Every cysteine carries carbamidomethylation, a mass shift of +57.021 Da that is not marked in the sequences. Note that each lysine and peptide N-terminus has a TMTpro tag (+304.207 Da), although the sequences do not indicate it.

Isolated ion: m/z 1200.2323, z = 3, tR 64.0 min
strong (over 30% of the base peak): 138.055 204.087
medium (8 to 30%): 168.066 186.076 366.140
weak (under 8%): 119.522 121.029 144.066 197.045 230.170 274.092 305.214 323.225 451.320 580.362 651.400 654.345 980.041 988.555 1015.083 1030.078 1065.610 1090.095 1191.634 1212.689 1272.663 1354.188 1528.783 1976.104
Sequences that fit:
1. N[Glycan:HexNAc4Hex5]MTLFSDLVAEK: 0.90
Precursor error: -0.3 ppm
Share of listed intensity explained: 91%
Source protein: Collagen alpha-2(VI) chain (COL6A2, P12110)
Organism: Homo sapiens
Fragment matches: HexNAc fragment 138.055; HexNAc fragment 144.066; HexNAc-2H2O 168.066; HexNAc-H2O 186.076; HexNAc 204.087; intact tag 305.214; HexHexNAc 366.140; y1 451.320; y2 580.362; y3 651.400; Y0^2+ 988.555; y7 1065.610; Y1^2+ 1090.095; Y2^2+ 1191.634; y8 1212.689; Y3^2+ 1272.663; Y0 1976.104

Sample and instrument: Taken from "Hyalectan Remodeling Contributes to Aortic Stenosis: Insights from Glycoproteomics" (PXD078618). Material from Homo sapiens was analysed. Experimental condition: material: aortic valve leaflet; extract: guanidine HCl extract, glycopeptide enriched (HILIC-Z); multiplexed groups: control valve, noncalcified and calcified regions of diseased valve, pooled reference. Protease used: trypsin. Acquired on Orbitrap Ascend with HCD.